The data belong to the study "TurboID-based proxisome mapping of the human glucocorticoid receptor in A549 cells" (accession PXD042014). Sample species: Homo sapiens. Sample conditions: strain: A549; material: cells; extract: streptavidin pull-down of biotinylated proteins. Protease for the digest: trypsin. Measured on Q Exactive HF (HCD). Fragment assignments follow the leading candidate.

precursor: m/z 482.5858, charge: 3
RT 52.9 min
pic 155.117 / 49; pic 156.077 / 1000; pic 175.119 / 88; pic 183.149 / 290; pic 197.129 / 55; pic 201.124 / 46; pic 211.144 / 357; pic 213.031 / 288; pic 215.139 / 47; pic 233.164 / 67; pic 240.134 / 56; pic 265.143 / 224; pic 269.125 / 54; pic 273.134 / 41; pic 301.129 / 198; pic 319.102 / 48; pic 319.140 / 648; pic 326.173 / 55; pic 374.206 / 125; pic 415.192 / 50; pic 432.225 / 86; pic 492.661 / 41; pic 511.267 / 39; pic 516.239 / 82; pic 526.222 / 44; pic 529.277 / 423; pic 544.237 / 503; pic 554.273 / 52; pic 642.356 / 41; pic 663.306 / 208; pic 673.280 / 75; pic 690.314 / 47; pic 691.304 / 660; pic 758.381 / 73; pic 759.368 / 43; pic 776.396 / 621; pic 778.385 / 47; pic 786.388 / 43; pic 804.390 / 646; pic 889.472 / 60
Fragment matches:
mz,ion
156.077,y1 +H
319.140,y2 +Y
432.225,y3 +I
529.277,y4 +P
265.143,y4(2+)
642.356,y5 +I
415.192,b3 +ERE
544.237,b4 +E
691.304,b5 +F
804.390,b6 +L
301.129,y2-H2O
511.267,y4-H2O
269.125,b2-NH3
526.222,b4-H2O
516.239,a4
663.306,a5
776.396,a6
183.149,internal IP-CO
211.144,internal IP
374.206,internal PIY
Top hit: EREEFLIPIYH [very high]
Molecular formula: C68H100N16O19
Error: +0.3 ppm
Share of listed intensity explained: 83%
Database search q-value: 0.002
Protein: Acetyl-CoA carboxylase 1 (ACACA, Q13085)
Species: Homo sapiens
Measured neutral mass: 1444.736 Da